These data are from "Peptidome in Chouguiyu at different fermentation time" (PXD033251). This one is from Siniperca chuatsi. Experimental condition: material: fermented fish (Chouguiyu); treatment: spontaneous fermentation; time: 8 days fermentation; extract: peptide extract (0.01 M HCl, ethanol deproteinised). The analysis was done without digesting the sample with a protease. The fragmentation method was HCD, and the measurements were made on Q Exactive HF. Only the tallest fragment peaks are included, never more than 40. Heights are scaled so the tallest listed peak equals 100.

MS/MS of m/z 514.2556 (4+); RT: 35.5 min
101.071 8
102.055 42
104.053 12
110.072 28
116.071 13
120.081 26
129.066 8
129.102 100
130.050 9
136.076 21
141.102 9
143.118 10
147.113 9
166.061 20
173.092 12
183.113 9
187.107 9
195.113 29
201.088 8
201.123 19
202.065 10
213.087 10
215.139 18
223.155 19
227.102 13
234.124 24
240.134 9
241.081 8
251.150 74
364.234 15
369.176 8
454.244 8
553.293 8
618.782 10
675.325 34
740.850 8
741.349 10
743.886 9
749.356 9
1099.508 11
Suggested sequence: LHLDDAVRGQEDMKEQVA - probable, 90%
Chemical formula: C85H140N26O31S | Calculated monoisotopic mass: 2052.9899 Da | Error: +1.7 ppm | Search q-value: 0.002
Interpreted peaks:
mz,ion
251.150,b(2)
364.234,b(3)
240.134,b(4)++
553.293,b(10)++
675.325,b(12)++
740.850,b(13)++
223.155,a(2)
101.071,Q immonium
102.055,E immonium
104.053,M immonium
110.072,H immonium
741.349,b(13)++ isotope